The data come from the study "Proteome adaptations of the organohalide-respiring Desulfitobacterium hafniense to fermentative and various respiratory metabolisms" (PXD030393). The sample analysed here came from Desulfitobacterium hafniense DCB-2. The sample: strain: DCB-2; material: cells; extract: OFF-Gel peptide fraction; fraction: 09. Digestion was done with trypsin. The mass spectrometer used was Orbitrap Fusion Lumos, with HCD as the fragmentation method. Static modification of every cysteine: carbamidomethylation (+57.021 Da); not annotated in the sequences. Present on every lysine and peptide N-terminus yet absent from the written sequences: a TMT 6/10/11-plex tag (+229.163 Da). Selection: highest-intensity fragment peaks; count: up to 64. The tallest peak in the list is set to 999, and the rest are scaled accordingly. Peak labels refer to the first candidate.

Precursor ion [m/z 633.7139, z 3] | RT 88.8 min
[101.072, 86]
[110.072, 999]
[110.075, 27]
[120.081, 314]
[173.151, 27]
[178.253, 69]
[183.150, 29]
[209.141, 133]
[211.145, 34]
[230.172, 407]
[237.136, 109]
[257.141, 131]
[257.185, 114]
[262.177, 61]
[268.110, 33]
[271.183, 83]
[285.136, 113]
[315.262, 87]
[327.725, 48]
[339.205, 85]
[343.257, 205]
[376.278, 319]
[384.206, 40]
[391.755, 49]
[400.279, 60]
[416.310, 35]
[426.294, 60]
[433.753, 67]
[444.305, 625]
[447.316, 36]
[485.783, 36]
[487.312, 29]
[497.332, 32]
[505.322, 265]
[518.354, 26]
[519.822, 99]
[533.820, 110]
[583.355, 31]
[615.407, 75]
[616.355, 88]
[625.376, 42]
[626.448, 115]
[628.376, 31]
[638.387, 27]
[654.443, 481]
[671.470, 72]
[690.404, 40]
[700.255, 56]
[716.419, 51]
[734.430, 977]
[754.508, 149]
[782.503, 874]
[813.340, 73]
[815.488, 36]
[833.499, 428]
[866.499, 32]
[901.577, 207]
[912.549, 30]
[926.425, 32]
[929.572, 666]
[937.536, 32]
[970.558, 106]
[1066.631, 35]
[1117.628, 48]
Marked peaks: 376.278 -> y1 +K, 505.322 -> y2 +E, 734.430 -> y4 +TQ, 833.499 -> y5 +V, 970.558 -> y6 +H, 485.783 -> y6++, 1117.628 -> y7 +F, 343.257 -> b1 +L, 444.305 -> b2 +T, 654.443 -> b4 +PL, 782.503 -> b5 +Q, 929.572 -> b6 +F, 1066.631 -> b7 +H, 533.820 -> b7++, 583.355 -> b8++ +V, 487.312 -> y2-H2O, 616.355 -> y3-NH3, 716.419 -> y4-H2O, 815.488 -> y5-H2O, 426.294 -> b2-H2O, 912.549 -> b6-NH3, 315.262 -> a1, 416.310 -> a2, 626.448 -> a4, 754.508 -> a5, 901.577 -> a6, 183.150 -> PL-CO internal, 209.141 -> HV-CO internal, 211.145 -> PL internal, 237.136 -> HV internal, 257.141 -> FH-CO internal, 285.136 -> FH internal, 339.205 -> PLQ internal, 384.206 -> FHV internal, 101.072 -> Imm-Q, 110.072 -> Imm-H, 120.081 -> Imm-F, 230.172 -> intact tag
Top hit: LTPLQFHVTQEK [0.99]
Theoretical neutral mass: 1898.1031 Da | Explained intensity: 86% | Backbone bonds with an ion: 9 of 11 | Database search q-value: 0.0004